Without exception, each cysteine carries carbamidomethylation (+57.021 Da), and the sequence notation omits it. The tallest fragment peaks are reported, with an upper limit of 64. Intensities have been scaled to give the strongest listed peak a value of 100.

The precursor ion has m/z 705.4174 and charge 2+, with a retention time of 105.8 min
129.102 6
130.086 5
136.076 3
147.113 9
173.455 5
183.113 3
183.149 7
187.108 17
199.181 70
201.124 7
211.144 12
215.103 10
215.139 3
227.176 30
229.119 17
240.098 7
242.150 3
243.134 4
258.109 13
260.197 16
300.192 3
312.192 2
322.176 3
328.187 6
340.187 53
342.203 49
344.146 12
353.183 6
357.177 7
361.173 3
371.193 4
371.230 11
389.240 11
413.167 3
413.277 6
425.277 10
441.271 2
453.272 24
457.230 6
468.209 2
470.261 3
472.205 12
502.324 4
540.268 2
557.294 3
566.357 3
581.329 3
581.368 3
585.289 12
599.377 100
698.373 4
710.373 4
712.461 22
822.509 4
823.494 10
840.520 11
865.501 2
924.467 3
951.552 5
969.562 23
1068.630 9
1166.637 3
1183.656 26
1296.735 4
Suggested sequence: ILDVEQLPLEIK
P(correct): 99%
Molecular formula: C65H112N14O20
Residues whose order the peaks leave open: none
Peak assignments:
129.102 6 y1-H2O
130.086 5 y1-NH3
136.076 3 none
147.113 9 y1
173.455 5 none
183.113 3 none
183.149 7 int. LP-CO
187.108 17 int. DV-CO
199.181 70 a2
201.124 7 int. LD-CO
211.144 12 int. LP
215.103 10 int. DV
215.139 3 int. LE-CO
227.176 30 b2
229.119 17 int. LD
240.098 7 int. EQ-H2O
242.150 3 int. QL
243.134 4 int. LE
258.109 13 int. EQ
260.197 16 y2
300.192 3 none
312.192 2 none
322.176 3 int. PLE-H2O
328.187 6 int. LDV
340.187 53 int. PLE
342.203 49 b3
344.146 12 int. DVE
353.183 6 int. EQL-H2O
357.177 7 int. VEQ
361.173 3 none
371.193 4 int. EQL
371.230 11 y3-H2O
389.240 11 y3
413.167 3 none
413.277 6 a4
425.277 10 none
441.271 2 b4
453.272 24 int. LPLE
457.230 6 int. LDVE
468.209 2 none
470.261 3 int. VEQL
472.205 12 int. DVEQ
502.324 4 y4
540.268 2 none
557.294 3 none
566.357 3 none
581.329 3 none
581.368 3 y5-H2O
585.289 12 none
599.377 100 y5
698.373 4 b6
710.373 4 none
712.461 22 y6
822.509 4 y7-H2O
823.494 10 y7-NH3
840.520 11 y7
865.501 2 none
924.467 3 none
951.552 5 y8-H2O
969.562 23 y8
1068.630 9 y9
1166.637 3 y10-NH3
1183.656 26 y10
1296.735 4 y11

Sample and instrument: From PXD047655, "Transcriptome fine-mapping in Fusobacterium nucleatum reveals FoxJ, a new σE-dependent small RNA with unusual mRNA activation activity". The biological material was derived from Fusobacterium nucleatum subsp. nucleatum ATCC 23726. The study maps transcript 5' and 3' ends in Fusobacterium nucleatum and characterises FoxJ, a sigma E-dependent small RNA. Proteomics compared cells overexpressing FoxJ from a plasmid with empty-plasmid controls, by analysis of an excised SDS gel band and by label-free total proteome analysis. Experimental condition: strain: ATCC 23726; material: cells; genome: NZ_CP028109.1. The proteins underwent trypsin digestion. For these measurements the instrument was Orbitrap Fusion and fragmentation was done by HCD.